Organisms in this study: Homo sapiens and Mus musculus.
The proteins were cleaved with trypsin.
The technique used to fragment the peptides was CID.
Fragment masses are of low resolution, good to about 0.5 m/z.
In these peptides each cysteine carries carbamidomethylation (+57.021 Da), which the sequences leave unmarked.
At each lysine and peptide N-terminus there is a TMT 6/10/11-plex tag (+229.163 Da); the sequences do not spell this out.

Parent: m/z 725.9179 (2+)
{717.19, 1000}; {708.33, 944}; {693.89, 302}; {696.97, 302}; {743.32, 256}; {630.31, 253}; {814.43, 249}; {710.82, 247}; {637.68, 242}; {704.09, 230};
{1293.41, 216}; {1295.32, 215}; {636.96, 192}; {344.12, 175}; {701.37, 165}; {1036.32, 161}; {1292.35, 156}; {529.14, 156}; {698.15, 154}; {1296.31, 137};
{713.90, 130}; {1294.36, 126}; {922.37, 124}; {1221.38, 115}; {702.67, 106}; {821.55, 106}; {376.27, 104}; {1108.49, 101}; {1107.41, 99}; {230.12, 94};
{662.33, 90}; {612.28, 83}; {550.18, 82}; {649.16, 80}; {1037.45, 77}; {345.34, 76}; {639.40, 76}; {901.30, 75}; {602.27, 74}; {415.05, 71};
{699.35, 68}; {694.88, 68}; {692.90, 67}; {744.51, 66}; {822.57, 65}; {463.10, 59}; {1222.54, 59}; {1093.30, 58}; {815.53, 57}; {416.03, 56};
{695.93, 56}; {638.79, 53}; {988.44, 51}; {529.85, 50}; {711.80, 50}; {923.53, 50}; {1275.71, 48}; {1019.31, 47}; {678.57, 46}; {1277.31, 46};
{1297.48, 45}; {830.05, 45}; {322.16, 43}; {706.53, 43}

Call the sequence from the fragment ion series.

The precursor ion at m/z 725.9179 carries charge 2+, so its neutral mass is 1449.821 Da.

y series (read from the C-terminus; start 19.018, water plus a proton):
y1 376.27: +357.25 = K(+229.16)
y2 463.10: +86.83 = S
y3 550.18: +87.08 = S
y5 708.33: +158.15 = a mass that would fit A + S, or G + T
y6 821.55: +113.22 = L/I
y7 922.37: +100.82 = T
y8 1036.32: +113.95 = N
y9 1107.41: +71.09 = A
From: last y ion; to: whole peptide (MH+); difference: 343.42 = N with the terminal +229.16

Take a proton (1.007) as the start and read the b series from the N-terminus:
b1 344.12: +343.11 = N with the terminal +229.16
b2 415.05: +70.93 = A
b3 529.14: +114.09 = N
b4 630.31: +101.17 = T
b5 743.32: +113.01 = L/I
b6 814.43: +71.11 = A
b7 901.30: +86.87 = S
b8 988.44: +87.14 = S
MH+ - H2O - last b ion: 444.38 = a mass that would fit K(+229.16) + S

The peptide assignment is NANTIASSSK, for which the calculated mass is 1449.819 Da. The masses do not tell L from I, so that choice is not read from the ladders.

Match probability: 0.99
Peaks accounted for: 717.19 prec-H2O++ | 708.33 y5 | 743.32 b5 | 630.31 b4 | 814.43 b6 | 344.12 b1 | 1036.32 y8 | 529.14 b3 | 922.37 y7 | 821.55 y6 | 376.27 y1 | 1107.41 y9 | 612.28 b4-H2O | 550.18 y3 | 1037.45 y8 iso1 | 901.30 b7 | 602.27 a4 | 415.05 b2 | 744.51 b5 iso1 | 822.57 y6 iso1 | 463.10 y2 | 815.53 b6 iso1 | 988.44 b8 | 923.53 y7 iso1 | 1019.31 y8-NH3